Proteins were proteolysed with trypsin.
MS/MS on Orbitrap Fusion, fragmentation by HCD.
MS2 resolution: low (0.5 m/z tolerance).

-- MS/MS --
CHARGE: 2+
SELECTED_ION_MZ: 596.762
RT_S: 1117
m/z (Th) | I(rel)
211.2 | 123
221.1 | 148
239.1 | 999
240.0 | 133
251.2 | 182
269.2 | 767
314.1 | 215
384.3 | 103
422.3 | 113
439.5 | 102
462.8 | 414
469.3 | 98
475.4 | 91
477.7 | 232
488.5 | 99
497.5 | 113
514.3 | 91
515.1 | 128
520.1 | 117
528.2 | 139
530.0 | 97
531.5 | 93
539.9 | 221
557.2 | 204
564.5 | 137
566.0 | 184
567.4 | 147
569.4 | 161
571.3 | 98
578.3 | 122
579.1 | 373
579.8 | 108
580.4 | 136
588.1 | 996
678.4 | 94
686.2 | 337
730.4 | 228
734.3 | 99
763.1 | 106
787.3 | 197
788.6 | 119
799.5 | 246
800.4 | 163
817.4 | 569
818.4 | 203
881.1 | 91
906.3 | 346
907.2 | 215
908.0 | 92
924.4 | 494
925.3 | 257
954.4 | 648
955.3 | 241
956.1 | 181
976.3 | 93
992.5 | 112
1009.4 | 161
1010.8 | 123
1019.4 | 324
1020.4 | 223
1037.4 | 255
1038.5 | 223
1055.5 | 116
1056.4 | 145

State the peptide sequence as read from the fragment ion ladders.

The precursor sits at m/z 596.762 with charge 2+, so the neutral mass is 1191.509 Da.

The y ions, taken from the C-terminus, build up from water plus a proton (19.018):
y2 269.2: +250.2 = a gap that may be C + F, or C + M(+15.99), or H + L/I, or S + Y (this step gives no order)
y3 384.3: +115.1 = D
y 730.4: +346.1 = residues not identified by this step
y 817.4: +87.0 = S
y 954.4: +137.0 = H
y 1055.5: +101.1 = T
Gap between the last y ion and the whole peptide (MH+): 137.0 = H

From the N-terminus, the b series, with one proton (1.007) as its origin:
b2 239.1: +238.1 = a gap that may be H + T (this step gives no order)
b 678.4: +439.3 = residues not identified by this step
b 924.4: +246.0 = a gap that may be D + M, or F + V, or M(+15.99) + V (this step gives no order)
b 1037.4: +113.0 = L/I
Delta (MH+ - H2O - last b): 137.1 = H

From b 678.4, y 730.4 and the neutral mass: 215.3 = a gap that may be K/Q + S, or N + T (this step gives no order)
From b 678.4, y 384.3 and the neutral mass: 130.8 = M

Partial sequence: HTHS[gap 215.3]MDLH. Leu and Ile weigh the same, so both are written L.

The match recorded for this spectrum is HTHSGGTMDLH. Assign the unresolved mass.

215.3 = GGT (calculated 215.091)
The peptide's calculated mass is 1191.509 Da.

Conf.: very strong
Fragment assignments: 211.2 is a2, 221.1 is b2-18, 239.1 is b2, 269.2 is y2, 384.3 is y3, 462.8 is b9^2, 477.7 is y9^2, 528.2 is y10^2, 588.1 is precursor-18^2, 678.4 is b7, 730.4 is y7, 817.4 is y8, 818.4 is y8 13C, 924.4 is b9, 925.3 is b9 13C, 954.4 is y9, 955.3 is y9 13C, 1019.4 is b10-18, 1020.4 is b10-18 13C, 1037.4 is b10, 1055.5 is y10